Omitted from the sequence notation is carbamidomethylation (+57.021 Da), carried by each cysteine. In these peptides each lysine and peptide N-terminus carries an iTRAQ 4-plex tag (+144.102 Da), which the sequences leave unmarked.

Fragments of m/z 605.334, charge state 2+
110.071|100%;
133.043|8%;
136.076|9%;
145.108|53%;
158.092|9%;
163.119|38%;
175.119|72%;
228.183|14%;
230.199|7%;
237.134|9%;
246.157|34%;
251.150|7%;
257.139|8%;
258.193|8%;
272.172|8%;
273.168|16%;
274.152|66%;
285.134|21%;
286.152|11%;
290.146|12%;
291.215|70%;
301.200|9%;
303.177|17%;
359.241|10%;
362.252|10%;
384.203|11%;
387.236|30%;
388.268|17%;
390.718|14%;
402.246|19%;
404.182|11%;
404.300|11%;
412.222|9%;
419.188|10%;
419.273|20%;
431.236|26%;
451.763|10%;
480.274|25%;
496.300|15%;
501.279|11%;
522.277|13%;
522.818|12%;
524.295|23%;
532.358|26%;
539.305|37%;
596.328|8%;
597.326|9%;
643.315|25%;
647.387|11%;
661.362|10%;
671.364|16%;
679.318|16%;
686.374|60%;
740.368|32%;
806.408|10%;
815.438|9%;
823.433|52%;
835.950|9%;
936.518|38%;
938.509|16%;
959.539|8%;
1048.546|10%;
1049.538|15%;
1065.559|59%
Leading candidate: EIHFHVQR
Conf.: 99%
Other possibilities: nothing close
Modified residues: only the fixed ones
Elemental formula: C52[13C]3H84N17[15N]O13
Theoretical neutral mass: 1208.6536 Da
Intensity explained: 55%
Protein match: Lysocardiolipin acyltransferase 1 (Lclat1, Q3UN02)
Protein positions: 242-249
Organism: Mus musculus
Precursor neutral mass: 1208.653 Da
Marked peaks:
  110.071 imm H
  145.108 cleaved tag
  158.092 y(1)-NH3
  175.119 y(1)
  237.134 int. HV
  246.157 a(1)
  251.150 int. IH
  257.139 int. HF-CO
  274.152 b(1)
  285.134 int. HF
  286.152 y(2)-NH3
  303.177 y(2)
  359.241 a(2)
  384.203 int. FHV
  387.236 b(2)
  402.246 y(3)
  412.222 y(6)^2
  496.300 a(3)
  522.277 y(4)-NH3
  524.295 b(3)
  539.305 y(4)
  596.328 precursor-H2O^2
  671.364 b(4)
  686.374 y(5)
  806.408 y(6)-NH3
  823.433 y(6)
  936.518 y(7)

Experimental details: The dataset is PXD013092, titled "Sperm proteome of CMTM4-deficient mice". The origin of the sample is Mus musculus. Recorded for this sample: material: sperm; itraq mix: Cmtm4 knockout and wild type. Digested with trypsin. Spectra were acquired on Q Exactive.